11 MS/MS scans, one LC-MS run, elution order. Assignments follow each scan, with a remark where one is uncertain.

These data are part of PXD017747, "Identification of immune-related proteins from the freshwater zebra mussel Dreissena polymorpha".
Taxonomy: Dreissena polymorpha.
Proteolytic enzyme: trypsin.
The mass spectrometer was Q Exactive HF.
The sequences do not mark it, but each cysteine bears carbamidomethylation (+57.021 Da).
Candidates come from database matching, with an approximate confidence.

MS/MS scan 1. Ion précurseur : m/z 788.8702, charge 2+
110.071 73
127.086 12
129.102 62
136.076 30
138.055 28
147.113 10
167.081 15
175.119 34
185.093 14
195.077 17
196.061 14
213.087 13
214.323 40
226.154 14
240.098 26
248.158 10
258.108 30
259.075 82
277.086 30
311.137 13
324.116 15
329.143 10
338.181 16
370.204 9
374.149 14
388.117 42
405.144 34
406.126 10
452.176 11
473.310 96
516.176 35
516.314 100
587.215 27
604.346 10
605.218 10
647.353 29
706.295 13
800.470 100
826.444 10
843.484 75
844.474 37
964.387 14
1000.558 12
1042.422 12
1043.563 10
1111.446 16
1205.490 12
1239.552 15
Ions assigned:
| m/z | ion |
|---|---|
| 516.314 | y4 |
| 259.075 | b2-H2O |
| 843.484 | y7 |
| 129.102 | y1-H2O |
| 388.117 | b3-H2O |
| 516.176 | b4-H2O |
| 405.144 | int. M(+15.99)EQ |
| 277.086 | b2 |
| 647.353 | y5 |
| 587.215 | b5-H2O |
| 311.137 | int. EQA-H2O |
| 213.087 | b2-CH4SO |
| 406.126 | b3 |
| 826.444 | y7-NH3 |
| 605.218 | b5 |
| 1043.563 | y9 |
| 147.113 | y1 |
| 329.143 | int. EQA |
| 248.158 | y2 |
Peptide matches:
1. EM(+15.99)EQAEPVMPK(+43.01)TK (fairly confident)

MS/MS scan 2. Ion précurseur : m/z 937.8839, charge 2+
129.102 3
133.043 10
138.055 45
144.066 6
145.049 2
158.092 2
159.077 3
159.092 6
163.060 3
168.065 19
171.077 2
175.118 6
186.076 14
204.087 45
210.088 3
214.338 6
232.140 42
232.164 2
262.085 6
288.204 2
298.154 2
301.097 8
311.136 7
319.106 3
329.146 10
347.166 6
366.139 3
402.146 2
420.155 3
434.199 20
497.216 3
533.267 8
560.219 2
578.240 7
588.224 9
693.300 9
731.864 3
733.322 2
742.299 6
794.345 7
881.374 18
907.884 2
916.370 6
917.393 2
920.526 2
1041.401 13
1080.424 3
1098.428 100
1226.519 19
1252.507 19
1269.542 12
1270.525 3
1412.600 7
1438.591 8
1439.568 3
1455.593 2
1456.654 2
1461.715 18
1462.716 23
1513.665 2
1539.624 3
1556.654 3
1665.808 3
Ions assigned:
| m/z | ion |
|---|---|
| 1098.428 | y10 |
| 232.140 | y2 |
| 434.199 | y4 |
| 1252.507 | y11-NH3 |
| 881.374 | y8 |
| 1041.401 | y9 |
| 1269.542 | y11 |
| 133.043 | Imm-C(cam) |
| 693.300 | y6 |
| 588.224 | b5-H2O |
| 301.097 | b3-H2O |
| 533.267 | y5 |
| 1438.591 | y12-NH3 |
| 794.345 | y7 |
| 175.118 | y1 |
| 262.085 | int. TC |
| 347.166 | y3 |
| 159.092 | Imm-W |
| 420.155 | b4 |
| 1539.624 | y13-NH3 |
| 159.077 | b2 |
| 1556.654 | y13 |
| 319.106 | b3 |
| 1080.424 | y10-H2O |
| 1455.593 | y12 |
| 402.146 | b4-H2O |
| 158.092 | y1-NH3 |
Peptide matches:
1. GTCTWK(+43.01)GCSTCVSDGR (fairly confident)

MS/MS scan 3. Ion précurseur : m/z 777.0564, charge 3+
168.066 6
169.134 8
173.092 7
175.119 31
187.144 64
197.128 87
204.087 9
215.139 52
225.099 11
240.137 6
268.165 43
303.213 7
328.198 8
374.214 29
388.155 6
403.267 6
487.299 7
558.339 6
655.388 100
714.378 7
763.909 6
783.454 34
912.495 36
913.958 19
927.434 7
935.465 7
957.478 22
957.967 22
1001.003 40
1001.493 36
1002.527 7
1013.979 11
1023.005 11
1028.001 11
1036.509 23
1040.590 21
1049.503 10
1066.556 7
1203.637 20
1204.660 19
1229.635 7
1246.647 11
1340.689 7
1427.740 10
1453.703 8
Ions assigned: nothing assigned
Peptide matches: no reliable match

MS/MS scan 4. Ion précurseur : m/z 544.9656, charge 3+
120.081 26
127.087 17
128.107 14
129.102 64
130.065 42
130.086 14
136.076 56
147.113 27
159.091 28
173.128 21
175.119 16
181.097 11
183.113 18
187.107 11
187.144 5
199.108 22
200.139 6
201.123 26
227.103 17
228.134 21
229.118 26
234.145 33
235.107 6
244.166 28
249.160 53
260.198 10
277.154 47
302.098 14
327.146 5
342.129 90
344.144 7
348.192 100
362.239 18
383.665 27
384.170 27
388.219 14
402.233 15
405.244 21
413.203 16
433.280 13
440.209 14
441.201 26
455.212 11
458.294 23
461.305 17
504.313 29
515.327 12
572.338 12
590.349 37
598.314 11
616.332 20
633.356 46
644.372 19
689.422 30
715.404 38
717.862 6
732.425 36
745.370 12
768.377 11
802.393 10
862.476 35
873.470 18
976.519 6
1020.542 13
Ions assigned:
| m/z | ion |
|---|---|
| 348.192 | b3 |
| 342.129 | int. PED |
| 129.102 | y1-H2O |
| 136.076 | Imm-Y |
| 249.160 | a2 |
| 277.154 | b2 |
| 633.356 | y5 |
| 715.404 | y6-NH3 |
| 732.425 | y6 |
| 234.145 | y2 |
| 504.313 | y4 |
| 147.113 | y1 |
| 441.201 | int. PEDV |
| 405.244 | y3 |
| 616.332 | y5-NH3 |
| 130.086 | y1-NH3 |
| 388.219 | y3-NH3 |
| 455.212 | int. LPED |
| 802.393 | b7 |
| 344.144 | int. EDV |
Peptide matches:
1. IYALPEDVVEVK(+43.01)SK (fairly confident)

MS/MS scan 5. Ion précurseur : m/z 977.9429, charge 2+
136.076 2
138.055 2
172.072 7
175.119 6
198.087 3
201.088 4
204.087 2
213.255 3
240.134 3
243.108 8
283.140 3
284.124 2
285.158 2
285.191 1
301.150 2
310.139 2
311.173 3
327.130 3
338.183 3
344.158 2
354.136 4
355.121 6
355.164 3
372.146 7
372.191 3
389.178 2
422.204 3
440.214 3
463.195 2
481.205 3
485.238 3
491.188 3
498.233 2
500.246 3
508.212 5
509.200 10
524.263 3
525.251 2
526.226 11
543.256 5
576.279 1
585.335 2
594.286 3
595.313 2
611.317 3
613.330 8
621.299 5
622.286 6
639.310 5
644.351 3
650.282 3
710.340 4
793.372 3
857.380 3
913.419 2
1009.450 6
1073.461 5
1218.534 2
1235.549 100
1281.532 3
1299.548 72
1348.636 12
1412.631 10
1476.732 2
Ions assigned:
| m/z | ion |
|---|---|
| 1235.549 | y9-CH4SO |
| 1299.548 | y9 |
| 1348.636 | y10-CH4SO |
| 526.226 | b5-NH3 |
| 1412.631 | y10 |
| 243.108 | b3 |
| 372.146 | b4 |
| 172.072 | b2 |
| 355.121 | b4-NH3 |
| 175.119 | y1 |
| 1009.450 | y7-CH4SO |
| 1073.461 | y7 |
| 639.310 | b6-NH3 |
| 543.256 | b5 |
| 201.088 | int. AE |
| 710.340 | y4 |
| 354.136 | b4-H2O |
| 524.263 | y3 |
| 650.282 | y9++ |
| 283.140 | int. EK(+43.01)-H2O |
| 338.183 | y2 |
| 1281.532 | y9-H2O |
| 372.191 | int. AEK(+43.01) |
| 857.380 | y5 |
| 485.238 | b9++ |
| 301.150 | int. EK(+43.01) |
| 525.251 | b5-H2O |
| 136.076 | Imm-Y |
| 344.158 | a4 |
| 285.191 | int. K(+43.01)I |
Peptide matches:
1. GNAEK(+43.01)IPESEM(+15.99)WWYR (fairly confident)

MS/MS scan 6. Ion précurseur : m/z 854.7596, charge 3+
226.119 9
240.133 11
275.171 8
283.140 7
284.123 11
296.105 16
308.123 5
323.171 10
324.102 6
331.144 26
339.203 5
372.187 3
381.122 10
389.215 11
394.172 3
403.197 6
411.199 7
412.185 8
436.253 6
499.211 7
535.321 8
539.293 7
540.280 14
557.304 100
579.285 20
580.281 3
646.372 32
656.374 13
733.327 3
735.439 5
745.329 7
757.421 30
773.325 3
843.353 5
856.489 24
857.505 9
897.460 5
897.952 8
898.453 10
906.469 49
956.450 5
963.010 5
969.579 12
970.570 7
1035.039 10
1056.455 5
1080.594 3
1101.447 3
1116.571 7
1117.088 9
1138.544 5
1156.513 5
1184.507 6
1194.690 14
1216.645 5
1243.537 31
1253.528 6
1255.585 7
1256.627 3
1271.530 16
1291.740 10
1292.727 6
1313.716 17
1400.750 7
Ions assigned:
| m/z | ion |
|---|---|
| 557.304 | y6 |
| 906.469 | y18++ |
| 646.372 | y13++ |
| 1243.537 | a12 |
| 757.421 | y8 |
| 331.144 | b3 |
| 856.489 | y9 |
| 1271.530 | b12 |
| 296.105 | int. CY-CO |
| 1194.690 | y12 |
| 540.280 | y6-NH3 |
| 656.374 | y7 |
| 969.579 | y10 |
| 389.215 | y4 |
| 323.171 | int. PPQ |
| 898.453 | y18-NH3++ M+1 |
| 1291.740 | y13 |
| 381.122 | int. CYG |
| 1035.039 | y21++ |
| 226.119 | int. PQ |
| 535.321 | int. PPQLV |
| 897.952 | y18-NH3++ |
| 275.171 | y3 |
| 283.140 | int. PAN |
| 411.199 | int. PANGA |
| 1116.571 | y22++ |
| 1253.528 | b12-H2O |
| 436.253 | int. PPQL |
| 1184.507 | b11 |
| 324.102 | int. CY |
| 1156.513 | a11 |
| 963.010 | y19++ |
| 308.123 | int. YGS |
| 897.460 | y18-H2O++ |
| 339.203 | int. PQL |
| 1056.455 | b10 |
| 733.327 | b7-H2O |
| 1080.594 | y11-NH3 |
| 372.187 | y4-NH3 |
Peptide matches:
1. GLCYGSLPGEQSPPQLVTVPANGAK + a sodium ion in place of a proton (+21.982 Da) (site open) (fairly confident)

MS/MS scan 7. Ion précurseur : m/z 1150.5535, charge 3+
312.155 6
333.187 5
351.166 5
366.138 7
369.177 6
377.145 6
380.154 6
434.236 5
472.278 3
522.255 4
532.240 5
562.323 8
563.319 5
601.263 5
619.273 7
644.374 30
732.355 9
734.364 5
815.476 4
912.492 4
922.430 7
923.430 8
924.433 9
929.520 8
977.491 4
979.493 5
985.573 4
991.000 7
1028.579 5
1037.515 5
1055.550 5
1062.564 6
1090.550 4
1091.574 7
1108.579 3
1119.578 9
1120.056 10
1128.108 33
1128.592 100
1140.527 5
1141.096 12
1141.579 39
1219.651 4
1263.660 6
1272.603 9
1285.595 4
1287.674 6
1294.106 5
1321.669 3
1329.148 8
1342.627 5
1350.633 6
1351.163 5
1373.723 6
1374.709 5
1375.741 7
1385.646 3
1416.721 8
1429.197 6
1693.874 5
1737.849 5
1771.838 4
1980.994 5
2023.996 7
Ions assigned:
| m/z | ion |
|---|---|
| 644.374 | y6 |
| 732.355 | b7-H2O |
| 929.520 | y8 |
| 1416.721 | y12 |
| 619.273 | b6-H2O |
| 2023.996 | y17 |
| 369.177 | b4-H2O |
| 1350.633 | y23++ |
| 1287.674 | y11 |
| 312.155 | b3-H2O |
| 532.240 | b5-H2O |
| 333.187 | y3 |
| 434.236 | y4 |
| 1294.106 | y22++ |
| 1028.579 | y9 |
| 912.492 | y8-NH3 |
| 815.476 | y7 |
| 1285.595 | y22-NH3++ |
Peptide matches:
1. EISGYSIISCSQTPHEMIEMQVNK(+43.01)PLTTGR (tentative)

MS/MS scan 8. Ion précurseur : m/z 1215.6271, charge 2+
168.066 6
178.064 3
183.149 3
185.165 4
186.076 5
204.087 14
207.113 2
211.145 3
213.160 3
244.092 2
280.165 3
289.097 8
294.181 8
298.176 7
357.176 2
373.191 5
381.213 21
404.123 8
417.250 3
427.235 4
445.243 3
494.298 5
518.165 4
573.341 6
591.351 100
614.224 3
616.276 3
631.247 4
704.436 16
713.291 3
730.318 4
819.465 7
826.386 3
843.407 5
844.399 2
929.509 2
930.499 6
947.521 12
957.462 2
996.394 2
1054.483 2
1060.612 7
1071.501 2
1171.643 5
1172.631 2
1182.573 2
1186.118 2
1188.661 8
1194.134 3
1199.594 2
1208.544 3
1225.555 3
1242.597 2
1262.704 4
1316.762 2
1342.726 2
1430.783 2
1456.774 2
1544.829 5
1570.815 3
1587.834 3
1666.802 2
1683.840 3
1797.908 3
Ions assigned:
| m/z | ion |
|---|---|
| 591.351 | y5 |
| 381.213 | y3 |
| 704.436 | y6 |
| 947.521 | y8 |
| 294.181 | y2 |
| 289.097 | int. CQ |
| 404.123 | int. CQD |
| 1188.661 | y10 |
| 1060.612 | y9 |
| 298.176 | int. PLS |
| 819.465 | y7 |
| 573.341 | y5-H2O |
| 930.499 | y8-NH3 |
| 843.407 | b7 |
| 373.191 | b3 |
| 494.298 | y4 |
| 1171.643 | y10-NH3 |
| 185.165 | a2 |
| 518.165 | int. CQDN |
| 730.318 | b6 |
| 713.291 | b6-NH3 |
| 1587.834 | y13 |
| 280.165 | int. PLS-H2O |
| 445.243 | int. PLSF |
| 1570.815 | y13-NH3 |
| 616.276 | b5 |
| 826.386 | b7-NH3 |
| 211.145 | int. IP |
| 1225.555 | b10-NH3 |
| 183.149 | int. IP-CO |
| 213.160 | b2 |
| 1071.501 | b9 |
| 1456.774 | y12-NH3 |
| 929.509 | y8-H2O |
| 357.176 | int. IQD |
| 244.092 | int. QD |
| 1342.726 | y11-NH3 |
| 1242.597 | b10 |
Peptide matches:
1. LVCQDNLNNK(+43.01)QIQDIPLSFK (fairly confident)

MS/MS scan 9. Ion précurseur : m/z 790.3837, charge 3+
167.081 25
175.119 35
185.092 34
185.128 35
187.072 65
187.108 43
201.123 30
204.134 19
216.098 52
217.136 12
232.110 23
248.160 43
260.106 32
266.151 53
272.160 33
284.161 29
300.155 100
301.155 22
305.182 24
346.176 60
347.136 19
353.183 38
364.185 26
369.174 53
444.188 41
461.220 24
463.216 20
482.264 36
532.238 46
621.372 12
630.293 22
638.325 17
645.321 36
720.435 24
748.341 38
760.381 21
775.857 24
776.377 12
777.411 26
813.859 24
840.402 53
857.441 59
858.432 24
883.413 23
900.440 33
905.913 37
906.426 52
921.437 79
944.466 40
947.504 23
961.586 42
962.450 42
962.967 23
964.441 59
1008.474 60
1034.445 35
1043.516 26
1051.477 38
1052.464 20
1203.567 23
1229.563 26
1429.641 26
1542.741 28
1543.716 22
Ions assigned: nothing assigned
Peptide matches: unidentified

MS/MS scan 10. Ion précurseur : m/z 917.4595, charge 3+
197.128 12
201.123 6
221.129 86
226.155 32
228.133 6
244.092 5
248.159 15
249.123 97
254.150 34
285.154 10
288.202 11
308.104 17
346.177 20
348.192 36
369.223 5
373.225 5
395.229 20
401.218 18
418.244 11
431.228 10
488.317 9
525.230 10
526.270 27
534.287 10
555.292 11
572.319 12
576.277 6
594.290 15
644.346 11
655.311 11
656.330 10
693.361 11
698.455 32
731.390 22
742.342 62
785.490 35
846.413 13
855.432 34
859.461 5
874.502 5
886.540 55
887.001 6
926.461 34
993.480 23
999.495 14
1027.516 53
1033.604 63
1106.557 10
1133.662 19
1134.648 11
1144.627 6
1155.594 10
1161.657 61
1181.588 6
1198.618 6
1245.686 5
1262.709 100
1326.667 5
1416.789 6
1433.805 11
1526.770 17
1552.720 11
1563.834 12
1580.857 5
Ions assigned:
| m/z | ion |
|---|---|
| 249.123 | b2 |
| 221.129 | a2 |
| 742.342 | y6 |
| 1027.516 | y9 |
| 348.192 | b3 |
| 926.461 | y8 |
| 855.432 | y7 |
| 526.270 | y4 |
| 395.229 | y3 |
| 248.159 | y2 |
| 594.290 | b5-H2O |
| 1552.720 | y13-NH3 |
| 693.361 | b6-H2O |
| 655.311 | y5 |
| 285.154 | int. GIN |
| 1181.588 | y10-NH3 |
| 1198.618 | y10 |
| 1326.667 | y11 |
Peptide matches:
1. TFVYTVTAQGINEQK(+43.01)TAISEMFTK (fairly confident)

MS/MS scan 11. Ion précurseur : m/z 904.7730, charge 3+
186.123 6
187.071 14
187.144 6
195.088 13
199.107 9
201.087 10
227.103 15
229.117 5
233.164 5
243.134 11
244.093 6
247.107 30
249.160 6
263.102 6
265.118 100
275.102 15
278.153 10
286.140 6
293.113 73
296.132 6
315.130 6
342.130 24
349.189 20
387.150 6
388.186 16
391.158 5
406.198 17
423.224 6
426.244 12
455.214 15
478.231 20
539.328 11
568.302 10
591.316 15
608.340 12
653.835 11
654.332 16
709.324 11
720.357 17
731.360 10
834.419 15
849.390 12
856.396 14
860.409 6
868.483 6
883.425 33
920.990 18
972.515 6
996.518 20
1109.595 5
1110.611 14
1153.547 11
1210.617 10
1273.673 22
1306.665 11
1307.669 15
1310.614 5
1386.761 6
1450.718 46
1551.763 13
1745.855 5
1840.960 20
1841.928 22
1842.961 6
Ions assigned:
| m/z | ion |
|---|---|
| 265.118 | a2 |
| 293.113 | b2 |
| 1450.718 | y12 |
| 883.425 | y7 |
| 342.130 | int. PED |
| 349.189 | y3 |
| 996.518 | y8 |
| 478.231 | y4 |
| 406.198 | b3 |
| 720.357 | y6 |
| 388.186 | b3-H2O |
| 591.316 | y5 |
| 275.102 | b2-H2O |
| 455.214 | int. PEDI |
| 227.103 | int. PE |
| 195.088 | int. GH |
| 1551.763 | y13 |
| 849.390 | b7-H2O |
| 243.134 | int. EI |
| 1153.547 | y20++ |
| 731.360 | int. PEDILY |
| 278.153 | y2 |
| 568.302 | int. PEDIL |
| 201.087 | int. EA |
| 199.107 | int. TP |
| 315.130 | int. DQA |
| 263.102 | int. FD |
| 244.093 | int. DQ |
| 229.117 | int. DI |
| 1109.595 | y9 |
| 1745.855 | y15 |
Peptide matches:
1. EYIFDQAVGHTPEDILYEIEAMK as its M+1 isotope (confident)